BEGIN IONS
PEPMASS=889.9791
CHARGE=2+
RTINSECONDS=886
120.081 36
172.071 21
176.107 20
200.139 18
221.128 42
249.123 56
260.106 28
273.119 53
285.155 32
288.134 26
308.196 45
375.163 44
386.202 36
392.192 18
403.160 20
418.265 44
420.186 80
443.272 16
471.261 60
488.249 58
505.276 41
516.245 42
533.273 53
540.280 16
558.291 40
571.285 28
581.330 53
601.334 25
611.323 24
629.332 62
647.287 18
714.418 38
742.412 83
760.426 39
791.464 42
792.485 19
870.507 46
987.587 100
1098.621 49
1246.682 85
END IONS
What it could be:
- FTGNIMQVPPLYSALK (90%)
Molecular formula: C83H131N19O22S | Theoretical neutral mass: 1777.9437 Da | Error: -0.0 ppm | Matched intensity: 74% | Bonds covered: 7 of 15
Explained peaks: {"418.265": "y4", "581.330": "y5", "791.464": "y7", "987.587": "y9", "1246.682": "y11", "249.123": "b2", "420.186": "b4", "533.273": "b5", "870.507": "y8-H2O", "1098.621": "y10-NH3", "288.134": "b3-H2O", "403.160": "b4-NH3", "516.245": "b5-NH3", "647.287": "b6-NH3", "221.128": "a2", "392.192": "a4", "505.276": "a5", "172.071": "int. GN", "260.106": "int. MQ", "273.119": "int. TGN", "285.155": "int. GNI", "308.196": "int. PPL", "386.202": "int. TGNI", "471.261": "int. PPLY", "558.291": "int. PPLYS", "629.332": "int. PPLYSA", "120.081": "F immonium"}

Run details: For digestion, trypsin was used. Instrument of acquisition: Orbitrap Fusion Lumos.